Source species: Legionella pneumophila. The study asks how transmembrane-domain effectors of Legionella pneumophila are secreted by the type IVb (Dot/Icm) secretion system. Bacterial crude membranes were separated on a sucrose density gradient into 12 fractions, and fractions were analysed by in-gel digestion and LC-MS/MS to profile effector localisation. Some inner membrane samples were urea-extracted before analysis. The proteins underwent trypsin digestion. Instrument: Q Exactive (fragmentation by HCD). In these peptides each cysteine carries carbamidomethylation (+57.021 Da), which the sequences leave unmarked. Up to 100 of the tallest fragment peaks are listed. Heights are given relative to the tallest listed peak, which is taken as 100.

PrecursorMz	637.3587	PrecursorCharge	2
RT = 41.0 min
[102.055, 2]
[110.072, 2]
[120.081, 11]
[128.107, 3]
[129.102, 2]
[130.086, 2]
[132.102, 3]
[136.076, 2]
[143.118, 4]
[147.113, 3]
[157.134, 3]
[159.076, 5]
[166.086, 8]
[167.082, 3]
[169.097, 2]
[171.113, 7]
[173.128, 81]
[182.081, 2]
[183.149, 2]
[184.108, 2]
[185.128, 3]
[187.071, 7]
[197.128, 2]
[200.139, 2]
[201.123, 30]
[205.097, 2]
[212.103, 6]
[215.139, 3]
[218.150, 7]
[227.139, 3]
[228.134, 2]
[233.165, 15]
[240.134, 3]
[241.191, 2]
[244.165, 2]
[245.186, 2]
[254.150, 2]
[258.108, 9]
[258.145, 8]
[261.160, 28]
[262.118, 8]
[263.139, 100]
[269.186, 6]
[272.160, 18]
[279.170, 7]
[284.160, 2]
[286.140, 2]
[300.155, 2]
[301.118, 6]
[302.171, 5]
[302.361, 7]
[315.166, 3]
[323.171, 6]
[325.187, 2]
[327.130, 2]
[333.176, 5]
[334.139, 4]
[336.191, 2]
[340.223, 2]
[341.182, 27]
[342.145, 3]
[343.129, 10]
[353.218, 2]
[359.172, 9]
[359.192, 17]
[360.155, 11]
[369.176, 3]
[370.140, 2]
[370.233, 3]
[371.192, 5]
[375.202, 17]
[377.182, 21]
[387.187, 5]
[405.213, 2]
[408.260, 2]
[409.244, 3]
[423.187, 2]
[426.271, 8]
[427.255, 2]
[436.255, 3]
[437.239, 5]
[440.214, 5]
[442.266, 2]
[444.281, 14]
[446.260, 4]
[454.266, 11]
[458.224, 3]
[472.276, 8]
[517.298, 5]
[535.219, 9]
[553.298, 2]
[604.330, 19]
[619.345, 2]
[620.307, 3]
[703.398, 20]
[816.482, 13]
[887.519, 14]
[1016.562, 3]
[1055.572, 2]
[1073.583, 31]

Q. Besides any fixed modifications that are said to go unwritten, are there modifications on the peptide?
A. Modifications to report: none.

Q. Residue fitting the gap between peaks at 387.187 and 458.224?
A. With a residue mass of 71.037, alanine (A) matches the gap of 71.037.

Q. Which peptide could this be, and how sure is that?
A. SIGEALVSALDAK
Chance of being right: 90%
Next best: none found

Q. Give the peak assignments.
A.
102.055 imm E
129.102 y1-H2O
130.086 y1-NH3
147.113 y1
173.128 a2
200.139 y2-H2O
201.123 b2
218.150 y2
240.134 b3-H2O
254.150 int. SAL-H2O
258.108 int. GEA
258.145 b3
272.160 int. SAL
300.155 int. IGE
315.166 y3-H2O
333.176 y3
359.192 a4
369.176 b4-H2O
371.192 int. IGEA
387.187 b4
440.214 b5-H2O
446.260 y4
458.224 b5
517.298 y5
553.298 b6-H2O
604.330 y6
703.398 y7
816.482 y8
887.519 y9
1016.562 y10
1055.572 y11-H2O
1073.583 y11

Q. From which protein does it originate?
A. DUF853 domain-containing protein (C3928_02030, A0A2S6F6X4), residues 399 to 411 (not unique: other genes encoding it, 4).

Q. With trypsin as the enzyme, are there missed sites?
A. No site was missed.